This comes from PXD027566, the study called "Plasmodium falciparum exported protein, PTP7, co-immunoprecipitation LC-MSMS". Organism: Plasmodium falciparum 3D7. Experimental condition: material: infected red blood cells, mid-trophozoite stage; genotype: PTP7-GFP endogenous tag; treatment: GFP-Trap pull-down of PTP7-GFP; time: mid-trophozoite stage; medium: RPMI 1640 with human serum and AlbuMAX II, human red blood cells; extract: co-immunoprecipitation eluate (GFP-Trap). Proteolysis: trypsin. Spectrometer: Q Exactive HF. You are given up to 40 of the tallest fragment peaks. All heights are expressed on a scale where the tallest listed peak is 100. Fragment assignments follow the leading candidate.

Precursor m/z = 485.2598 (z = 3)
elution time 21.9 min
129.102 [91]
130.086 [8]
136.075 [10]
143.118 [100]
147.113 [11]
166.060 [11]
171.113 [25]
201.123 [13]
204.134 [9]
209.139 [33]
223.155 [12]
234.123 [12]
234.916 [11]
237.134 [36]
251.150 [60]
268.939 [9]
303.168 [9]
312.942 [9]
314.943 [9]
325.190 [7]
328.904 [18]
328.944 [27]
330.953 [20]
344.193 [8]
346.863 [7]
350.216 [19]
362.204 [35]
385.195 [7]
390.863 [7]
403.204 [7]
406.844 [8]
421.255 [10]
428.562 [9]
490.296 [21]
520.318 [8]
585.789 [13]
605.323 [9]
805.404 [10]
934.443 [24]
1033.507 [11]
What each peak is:
y1	147.113
y2	204.134
y4	362.204
y5	490.296
y6	605.323
y6(2+)	303.168
y8	805.404
y8(2+)	403.204
y9	934.443
y10	1033.507
y11(2+)	585.789
y11(3+)	390.863
b2	171.113
b4	421.255
b5	520.318
b6(2+)	325.190
y1-18	129.102
y1-17	130.086
y4-18	344.193
a2	143.118
int HV-28	209.139
int LH-28	223.155
int HV	237.134
int LH	251.150
int LHV	350.216
Plausible peptides:
1. GILHVEAEDKGTGK (prob. 99%)
Modifications: none | Formula: C62H104N18O22 | Theoretical neutral mass: 1452.7573 Da | Backbone bonds with an ion: 10 of 13 | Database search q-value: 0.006 | Precursor neutral mass: 1452.758 Da | Specificity: one end was not made by the enzyme | Order taken from the database: G1-I2, A7-E8, G11-T12